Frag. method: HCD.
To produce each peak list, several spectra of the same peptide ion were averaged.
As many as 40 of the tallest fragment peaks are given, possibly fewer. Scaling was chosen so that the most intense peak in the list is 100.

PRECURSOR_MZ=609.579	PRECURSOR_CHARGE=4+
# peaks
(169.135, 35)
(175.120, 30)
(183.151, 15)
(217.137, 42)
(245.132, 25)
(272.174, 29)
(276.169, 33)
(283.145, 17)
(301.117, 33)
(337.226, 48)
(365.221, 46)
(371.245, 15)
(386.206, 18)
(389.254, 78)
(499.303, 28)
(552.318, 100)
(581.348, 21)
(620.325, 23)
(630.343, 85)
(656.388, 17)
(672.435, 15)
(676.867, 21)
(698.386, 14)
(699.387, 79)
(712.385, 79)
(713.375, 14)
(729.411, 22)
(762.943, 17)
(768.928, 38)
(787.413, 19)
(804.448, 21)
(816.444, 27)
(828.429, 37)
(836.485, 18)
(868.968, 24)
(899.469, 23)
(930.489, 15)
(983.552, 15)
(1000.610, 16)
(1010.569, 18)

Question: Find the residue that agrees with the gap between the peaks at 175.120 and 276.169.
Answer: Measured gap 101.049 versus residue mass 101.048: a match to threonine (T).

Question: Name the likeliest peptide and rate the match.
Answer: ADNIKVTRPEDLALAEFYLTR (0.99)

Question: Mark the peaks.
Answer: 175.120 (y1), 276.169 (y2), 389.254 (y3), 552.318 (y4), 699.387 (y5), 828.429 (y6), 899.469 (y7), 301.117 (b3), 620.325 (b11^2), 676.867 (b12^2), 712.385 (b13^2), 768.928 (b14^2), 804.448 (b15^2), 868.968 (b16^2), 371.245 (y3-H2O)

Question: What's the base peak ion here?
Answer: The ion y4 accounts for m/z 552.318: the last 4 residues (YLTR), charge 1+.

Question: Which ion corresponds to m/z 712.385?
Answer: That peak, m/z 712.385, is b13^2: the first 13 residues (ADNIKVTRPEDLA), charge 2+.

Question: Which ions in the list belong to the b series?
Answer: b3, b11, b12, b13, b14, b15 and b16.